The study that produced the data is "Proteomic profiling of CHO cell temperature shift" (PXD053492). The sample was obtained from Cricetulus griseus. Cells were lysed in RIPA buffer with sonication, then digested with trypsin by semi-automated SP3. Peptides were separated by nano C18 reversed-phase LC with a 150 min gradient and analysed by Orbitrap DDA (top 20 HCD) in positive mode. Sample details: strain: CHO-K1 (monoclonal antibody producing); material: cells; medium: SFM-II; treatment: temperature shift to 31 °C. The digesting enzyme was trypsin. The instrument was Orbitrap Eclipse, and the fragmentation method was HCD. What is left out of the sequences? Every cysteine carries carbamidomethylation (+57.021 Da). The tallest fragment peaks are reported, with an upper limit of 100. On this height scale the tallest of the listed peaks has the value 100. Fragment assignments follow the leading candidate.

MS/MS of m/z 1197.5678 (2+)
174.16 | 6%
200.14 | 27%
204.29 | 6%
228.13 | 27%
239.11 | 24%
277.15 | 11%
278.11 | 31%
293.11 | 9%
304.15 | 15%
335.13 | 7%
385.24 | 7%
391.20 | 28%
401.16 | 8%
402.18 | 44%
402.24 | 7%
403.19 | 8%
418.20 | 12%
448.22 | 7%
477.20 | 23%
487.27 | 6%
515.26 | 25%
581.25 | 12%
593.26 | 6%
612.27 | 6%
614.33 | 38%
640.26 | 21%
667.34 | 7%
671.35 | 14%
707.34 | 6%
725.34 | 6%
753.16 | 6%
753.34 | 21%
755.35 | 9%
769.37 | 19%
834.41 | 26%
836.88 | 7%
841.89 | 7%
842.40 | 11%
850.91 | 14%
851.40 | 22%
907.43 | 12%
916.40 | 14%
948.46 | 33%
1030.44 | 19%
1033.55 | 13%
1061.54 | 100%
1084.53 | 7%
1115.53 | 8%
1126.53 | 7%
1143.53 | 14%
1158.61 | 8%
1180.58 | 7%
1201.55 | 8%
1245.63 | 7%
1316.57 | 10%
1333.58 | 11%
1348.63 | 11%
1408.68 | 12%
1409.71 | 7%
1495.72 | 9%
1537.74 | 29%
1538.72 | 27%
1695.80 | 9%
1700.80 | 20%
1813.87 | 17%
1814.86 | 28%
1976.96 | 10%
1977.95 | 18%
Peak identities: {"304.15": "y3", "418.20": "y4", "581.25": "y5", "1333.58": "y11", "239.11": "b2", "402.18": "b3", "515.26": "b4", "614.33": "b5", "671.35": "b6", "834.41": "b7", "948.46": "b8", "1061.54": "b9", "1158.61": "b10", "1245.63": "b11", "1408.68": "b12", "1537.74": "b13", "769.37": "b13²⁺", "1700.80": "b14", "850.91": "b14²⁺", "1813.87": "b15", "907.43": "b15²⁺", "1976.96": "b16", "401.16": "y4-NH3", "1316.57": "y11-NH3", "841.89": "b14-H2O²⁺", "842.40": "b14-NH3²⁺", "487.27": "a4", "1033.55": "a9", "200.14": "int(NL-CO)", "228.13": "int(NL)", "277.15": "int(YI)", "278.11": "int(YN)", "293.11": "int(YE)", "391.20": "int(YNL)", "448.22": "int(GYNL)", "477.20": "int(PSYE)", "640.26": "int(PSYEY)", "753.34": "int(PSYEYL)", "851.40": "b14²⁺ 13C", "1977.95": "b16 13C"}
Plausible peptides:
#1 THYIVGYNLPSYEYLYNLGD [near certain]
PTMs: none
Calculated mass: 2393.1216 Da
Matched intensity: 75%
Backbone bonds with an ion: 16 of 19
Protein: Dolichyl-diphosphooligosaccharide--protein glycosyltransferase subunit 1 (Rpn1, G3HID0)
Position in protein: 330-349
Precursor neutral mass: 2393.121 Da
Peptide ends: one end was not made by the enzyme
Order taken from the database: T1-H2, L18-D20